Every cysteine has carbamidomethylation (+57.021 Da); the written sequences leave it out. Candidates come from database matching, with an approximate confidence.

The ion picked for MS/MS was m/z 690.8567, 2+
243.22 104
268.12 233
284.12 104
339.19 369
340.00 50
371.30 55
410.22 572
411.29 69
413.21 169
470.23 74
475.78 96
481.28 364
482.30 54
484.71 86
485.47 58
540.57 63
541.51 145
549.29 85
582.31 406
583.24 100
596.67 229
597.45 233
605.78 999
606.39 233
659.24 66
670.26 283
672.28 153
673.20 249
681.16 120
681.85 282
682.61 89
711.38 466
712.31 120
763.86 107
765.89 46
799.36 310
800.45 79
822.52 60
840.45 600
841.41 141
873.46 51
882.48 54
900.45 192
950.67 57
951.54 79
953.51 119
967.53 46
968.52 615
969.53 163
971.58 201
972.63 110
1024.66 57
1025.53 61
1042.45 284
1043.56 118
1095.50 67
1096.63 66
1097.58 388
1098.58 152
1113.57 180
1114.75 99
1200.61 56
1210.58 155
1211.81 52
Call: AVLEQEETAAASR[Label:13C(6)] - confident
Modified residues: a heavy SILAC label on R13 | Chemical formula: C50[13C]6H95N17O23 | Explained intensity: 78% | Bonds covered: 11 of 12 | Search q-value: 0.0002 | Protein: Band 4.1-like protein 3 (EPB41L3, Q9Y2J2) | Residues: 912-924 | Residues the ladder does not order: A1-V2
Annotation: y(11)++ (605.78), y(9) (968.52), y(8) (840.45), y(4) (410.22), y(7) (711.38), y(6) (582.31), y(10) (1097.58), y(3) (339.19), y(5) (481.28), b(7) (799.36), b(10) (1042.45), b(6) (670.26), p-H2O++ (681.85), y(2) (268.12), b(9) (971.58), b(8) (900.45), b(11) (1113.57), b(4) (413.21), y(9) isotope (969.53), y(11) (1210.58), y(10) isotope (1098.58), y(8) isotope (841.41), y(7) isotope (712.31), b(9)-H2O (953.51), b(10) isotope (1043.56), b(9) isotope (972.63), b(3) (284.12), y(6) isotope (583.24), b(11) isotope (1114.75), y(9)++ (484.71), y(10)++ (549.29), b(7) isotope (800.45), y(9)-NH3 (951.54), y(4) isotope (411.29), b(11)-H2O (1095.50), b(10)-NH3 (1025.53), y(8)-H2O (822.52), b(12) (1200.61), b(8)-H2O (882.48), y(5) isotope (482.30)

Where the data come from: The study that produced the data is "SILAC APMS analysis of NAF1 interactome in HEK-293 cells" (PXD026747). Sampled organism(s): Homo sapiens. Recorded for this sample: strain: Flp-In T-REx 293; material: cells; time: 3 h induction. The sample was digested using trypsin. The data come from LTQ Orbitrap Elite. MS2 resolution: low (0.5 m/z tolerance).